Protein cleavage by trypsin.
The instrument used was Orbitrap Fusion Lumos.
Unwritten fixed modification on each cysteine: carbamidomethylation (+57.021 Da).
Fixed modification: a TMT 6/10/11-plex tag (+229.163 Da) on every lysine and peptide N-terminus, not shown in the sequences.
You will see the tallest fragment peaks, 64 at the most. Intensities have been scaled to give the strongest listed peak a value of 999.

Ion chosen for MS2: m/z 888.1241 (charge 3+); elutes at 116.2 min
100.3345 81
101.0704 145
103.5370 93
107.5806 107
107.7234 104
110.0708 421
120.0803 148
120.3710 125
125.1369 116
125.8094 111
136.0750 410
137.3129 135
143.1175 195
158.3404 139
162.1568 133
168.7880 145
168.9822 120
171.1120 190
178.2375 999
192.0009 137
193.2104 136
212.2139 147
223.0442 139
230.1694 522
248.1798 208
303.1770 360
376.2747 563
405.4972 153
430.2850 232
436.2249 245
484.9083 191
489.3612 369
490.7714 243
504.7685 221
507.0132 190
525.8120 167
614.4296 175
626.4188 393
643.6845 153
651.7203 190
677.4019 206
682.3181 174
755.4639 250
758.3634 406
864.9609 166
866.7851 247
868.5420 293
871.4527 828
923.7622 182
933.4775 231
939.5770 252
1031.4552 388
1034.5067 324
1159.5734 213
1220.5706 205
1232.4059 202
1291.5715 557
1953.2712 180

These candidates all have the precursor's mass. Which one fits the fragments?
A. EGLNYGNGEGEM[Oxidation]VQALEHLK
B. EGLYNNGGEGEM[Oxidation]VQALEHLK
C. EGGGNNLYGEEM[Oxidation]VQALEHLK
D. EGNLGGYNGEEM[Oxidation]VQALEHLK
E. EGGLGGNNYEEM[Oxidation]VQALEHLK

Candidate C: EGGGNNLYGEEM[Oxidation]VQALEHLK.

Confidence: 99%
Peak labels:
* 101.0704 = imm. Q
* 110.0708 = imm. H
* 136.0750 = imm. Y
* 230.1694 = cleaved tag
* 376.2747 = y1
* 489.3612 = y2
* 525.8120 = y7-NH3++
* 626.4188 = y3
* 755.4639 = y4
* 758.3634 = b6
* 866.7851 = precursor-CH4SO+++
* 868.5420 = y5
* 871.4527 = b7
* 939.5770 = y6
* 1034.5067 = b8
* 1220.5706 = b10